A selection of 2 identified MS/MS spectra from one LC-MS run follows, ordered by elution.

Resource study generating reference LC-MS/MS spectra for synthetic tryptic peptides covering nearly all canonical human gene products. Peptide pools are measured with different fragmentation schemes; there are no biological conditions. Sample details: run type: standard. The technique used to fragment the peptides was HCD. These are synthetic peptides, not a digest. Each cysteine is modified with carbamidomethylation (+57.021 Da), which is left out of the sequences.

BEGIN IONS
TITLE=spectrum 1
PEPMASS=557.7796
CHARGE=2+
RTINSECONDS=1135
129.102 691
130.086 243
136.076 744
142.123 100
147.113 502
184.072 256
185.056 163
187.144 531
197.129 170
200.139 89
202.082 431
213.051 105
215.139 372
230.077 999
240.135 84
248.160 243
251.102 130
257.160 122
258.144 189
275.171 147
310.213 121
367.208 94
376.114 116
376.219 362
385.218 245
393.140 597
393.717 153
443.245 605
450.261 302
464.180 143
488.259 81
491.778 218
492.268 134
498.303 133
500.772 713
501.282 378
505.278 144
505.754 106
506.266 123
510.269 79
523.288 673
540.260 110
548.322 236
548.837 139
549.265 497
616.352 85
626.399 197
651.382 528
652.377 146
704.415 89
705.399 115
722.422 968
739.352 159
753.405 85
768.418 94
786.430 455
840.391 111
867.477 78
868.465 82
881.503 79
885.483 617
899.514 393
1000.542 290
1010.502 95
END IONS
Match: NDYAKFTQK
Confidence: confident
Also possible: n/a
Molecular formula: C50H75N13O16; Calculated monoisotopic mass: 1113.5455 Da; Bond coverage: 7 of 8
Matched peaks: 129.102 [y1-H2O], 130.086 [y1-NH3], 136.076 [Imm-Y], 147.113 [y1], 200.139 [int. AK], 202.082 [a2], 213.051 [b2-NH3], 230.077 [b2], 257.160 [y2-H2O], 258.144 [y2-NH3], 275.171 [y2], 376.114 [b3-NH3], 376.219 [y3], 393.140 [b3], 443.245 [y7²⁺], 464.180 [b4], 505.278 [y4-H2O], 506.266 [y4-NH3], 510.269 [int. YAKF], 523.288 [y4], 549.265 [precursor-NH3²⁺], 651.382 [y5], 704.415 [y6-H2O], 705.399 [y6-NH3], 722.422 [y6], 840.391 [b7], 867.477 [y7-H2O], 868.465 [y7-NH3], 885.483 [y7]

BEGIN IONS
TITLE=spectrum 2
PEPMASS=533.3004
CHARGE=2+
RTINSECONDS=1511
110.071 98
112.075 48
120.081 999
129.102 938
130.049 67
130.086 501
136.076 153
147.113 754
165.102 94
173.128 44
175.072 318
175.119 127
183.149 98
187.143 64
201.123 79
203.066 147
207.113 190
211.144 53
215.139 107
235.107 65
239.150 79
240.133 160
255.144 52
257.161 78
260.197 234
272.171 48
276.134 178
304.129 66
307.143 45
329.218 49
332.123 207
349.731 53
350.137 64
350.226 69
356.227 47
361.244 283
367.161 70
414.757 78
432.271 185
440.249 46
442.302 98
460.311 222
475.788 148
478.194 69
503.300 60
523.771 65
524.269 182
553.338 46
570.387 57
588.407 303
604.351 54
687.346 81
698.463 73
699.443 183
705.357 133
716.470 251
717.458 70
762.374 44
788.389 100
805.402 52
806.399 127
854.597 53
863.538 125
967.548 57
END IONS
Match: DSFQKVTLK
Confidence: confident
Also possible: n/a
Molecular formula: C48H80N12O15; Calculated monoisotopic mass: 1064.5866 Da; Bond coverage: 8 of 8
Matched peaks: 120.081 [Imm-F], 129.102 [y1-H2O], 130.086 [y1-NH3], 147.113 [y1], 173.128 [int. VT-CO], 175.072 [a2], 187.143 [int. TL-CO], 201.123 [int. VT], 203.066 [b2], 207.113 [int. SF-CO], 215.139 [int. TL], 235.107 [int. SF], 257.161 [int. QK], 260.197 [y2], 276.134 [int. FQ], 329.218 [int. KVT], 332.123 [b3-H2O], 349.731 [y6-H2O²⁺], 350.137 [b3], 350.226 [y6-NH3²⁺], 356.227 [int. QKV], 361.244 [y3], 432.271 [y7²⁺], 442.302 [y4-H2O], 460.311 [y4], 475.788 [y8²⁺], 478.194 [b4], 503.300 [int. FQKV], 588.407 [y5], 687.346 [b6-H2O], 698.463 [y6-H2O], 699.443 [y6-NH3], 705.357 [b6], 716.470 [y6], 788.389 [b7-H2O], 806.399 [b7], 863.538 [y7]